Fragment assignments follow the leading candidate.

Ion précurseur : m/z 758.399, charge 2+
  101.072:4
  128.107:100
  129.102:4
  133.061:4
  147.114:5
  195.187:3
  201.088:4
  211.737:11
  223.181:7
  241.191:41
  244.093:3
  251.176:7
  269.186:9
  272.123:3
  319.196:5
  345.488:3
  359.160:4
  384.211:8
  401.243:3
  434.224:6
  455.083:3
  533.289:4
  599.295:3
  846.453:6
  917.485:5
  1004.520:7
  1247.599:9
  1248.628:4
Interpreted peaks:
immonium Q: 101.072
a1: 128.107
y1-H2O: 129.102
y1: 147.114
internal AE: 201.088
a2: 241.191
internal DQ: 244.093
b2-H2O: 251.176
b2: 269.186
internal AAE: 272.123
y3: 319.196
b3: 384.211
y4: 434.224
y5: 533.289
b5: 599.295
y8: 846.453
y9: 917.485
y10: 1004.520
y12: 1247.599
Peptide call: [Acetyl]-LIDQSAAEIVDTAK - very likely, 85%
Modified residues: acetylation on the N-terminus
Elemental formula: C65H110N16O25
Calculated monoisotopic mass: 1514.7828 Da
Intensity explained: 85%
Protein's organism: Cupriavidus necator
Observed mass: 1514.783 Da

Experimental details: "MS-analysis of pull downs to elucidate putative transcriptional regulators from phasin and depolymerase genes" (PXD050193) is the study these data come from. Biological source: Cupriavidus necator H16. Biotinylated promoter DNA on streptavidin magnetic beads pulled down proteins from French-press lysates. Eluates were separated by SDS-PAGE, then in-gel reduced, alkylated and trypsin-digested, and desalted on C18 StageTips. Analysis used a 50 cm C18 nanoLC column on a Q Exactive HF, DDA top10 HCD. Conditions of this sample: strain: Re2058/pCB113 (derived from H16); material: promoter pull-down eluate from crude protein extract; medium: mineral salts medium with canola oil and urea; treatment: promoter DNA pull-down. Protein cleavage by trypsin. Spectra were acquired on Q Exactive HF. Processing: isotope clusters collapsed and converted to charge 1; other peaks left as measured.